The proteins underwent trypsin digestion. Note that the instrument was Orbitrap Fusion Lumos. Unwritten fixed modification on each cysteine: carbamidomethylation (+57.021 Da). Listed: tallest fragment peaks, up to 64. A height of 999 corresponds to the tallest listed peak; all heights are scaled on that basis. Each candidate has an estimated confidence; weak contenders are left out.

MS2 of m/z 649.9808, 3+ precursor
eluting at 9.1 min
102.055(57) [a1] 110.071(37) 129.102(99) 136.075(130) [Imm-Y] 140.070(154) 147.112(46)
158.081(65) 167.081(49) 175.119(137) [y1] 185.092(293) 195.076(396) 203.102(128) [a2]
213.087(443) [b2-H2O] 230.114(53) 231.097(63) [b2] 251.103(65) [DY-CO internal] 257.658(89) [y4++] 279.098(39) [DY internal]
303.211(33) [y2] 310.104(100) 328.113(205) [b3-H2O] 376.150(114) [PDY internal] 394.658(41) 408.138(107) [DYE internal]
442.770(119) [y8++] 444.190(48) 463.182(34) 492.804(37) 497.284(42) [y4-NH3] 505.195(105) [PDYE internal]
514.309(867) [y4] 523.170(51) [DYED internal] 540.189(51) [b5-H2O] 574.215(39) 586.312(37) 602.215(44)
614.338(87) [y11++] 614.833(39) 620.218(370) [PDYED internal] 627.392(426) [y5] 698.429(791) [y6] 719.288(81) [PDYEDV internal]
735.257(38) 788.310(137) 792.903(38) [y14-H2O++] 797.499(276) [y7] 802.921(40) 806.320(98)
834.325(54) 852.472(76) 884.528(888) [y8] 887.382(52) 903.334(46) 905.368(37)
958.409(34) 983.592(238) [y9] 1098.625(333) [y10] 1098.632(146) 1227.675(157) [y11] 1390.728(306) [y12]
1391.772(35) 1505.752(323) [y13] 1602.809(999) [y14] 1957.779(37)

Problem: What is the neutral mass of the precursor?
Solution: Mass (neutral) 1946.921 Da, computed as (m/z − 1.00728) × 3.

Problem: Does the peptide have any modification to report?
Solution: Negative.

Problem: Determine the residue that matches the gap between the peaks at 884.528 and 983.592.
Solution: A residue mass of 99.068, that of valine (V), matches the observed gap of 99.064.

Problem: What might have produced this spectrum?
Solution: ETDPDYEDVSVALPNKR (0.99)

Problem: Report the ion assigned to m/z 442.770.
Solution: It is y8++ at m/z 442.770: the last 8 residues (SVALPNKR), charge 2+.

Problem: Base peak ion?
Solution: Ion y14 is the peak at m/z 1602.809: the last 14 residues (PDYEDVSVALPNKR), charge 1+.

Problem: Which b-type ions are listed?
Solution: b2.

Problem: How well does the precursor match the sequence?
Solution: The expected m/z is 649.9813, making the error -0.8 ppm.